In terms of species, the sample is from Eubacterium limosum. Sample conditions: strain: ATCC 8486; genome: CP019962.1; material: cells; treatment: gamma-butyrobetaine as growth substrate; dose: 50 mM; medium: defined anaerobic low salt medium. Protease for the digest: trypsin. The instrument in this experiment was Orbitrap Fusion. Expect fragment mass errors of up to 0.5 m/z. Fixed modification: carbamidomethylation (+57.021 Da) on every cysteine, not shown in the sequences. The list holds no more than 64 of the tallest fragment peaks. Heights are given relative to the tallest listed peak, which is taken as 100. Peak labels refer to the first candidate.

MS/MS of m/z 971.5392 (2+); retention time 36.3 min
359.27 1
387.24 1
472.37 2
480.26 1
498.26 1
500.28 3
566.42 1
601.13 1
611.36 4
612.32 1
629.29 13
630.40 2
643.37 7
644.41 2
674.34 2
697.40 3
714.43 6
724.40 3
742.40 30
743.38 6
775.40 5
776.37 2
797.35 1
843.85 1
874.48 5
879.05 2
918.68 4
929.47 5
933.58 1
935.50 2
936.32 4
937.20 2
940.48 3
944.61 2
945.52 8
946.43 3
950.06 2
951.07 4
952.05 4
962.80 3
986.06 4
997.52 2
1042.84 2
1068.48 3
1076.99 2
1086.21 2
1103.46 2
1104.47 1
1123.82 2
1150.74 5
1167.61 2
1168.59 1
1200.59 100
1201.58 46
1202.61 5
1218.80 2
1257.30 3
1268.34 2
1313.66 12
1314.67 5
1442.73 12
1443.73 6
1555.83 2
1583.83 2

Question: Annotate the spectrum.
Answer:
500.28,b5
611.36,b6-H2O
612.32,b6-H2O M+1
629.29,b6
630.40,b6 M+1
674.34,y6
714.43,a7
724.40,b7-H2O
742.40,b7
743.38,b7 M+1
775.40,y7
776.37,y7 M+1
874.48,y8
945.52,y9
946.43,y9 M+1
997.52,b10
1068.48,b11
1167.61,b12
1168.59,b12 M+1
1200.59,y12
1201.58,y12 M+1
1313.66,y13
1314.67,y13 M+1
1442.73,y14
1443.73,y14 M+1
1583.83,b16

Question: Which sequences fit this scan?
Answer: VGVMIEIPSAAVTSDIIAR 0.99

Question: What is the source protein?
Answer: Phosphoenolpyruvate-protein phosphotransferase (ptsP, A0AAC9QV29), residues 425 to 443; number of other genes with the same peptide: 1.

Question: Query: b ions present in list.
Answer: b5, b6, b7, b10, b11, b12 and b16.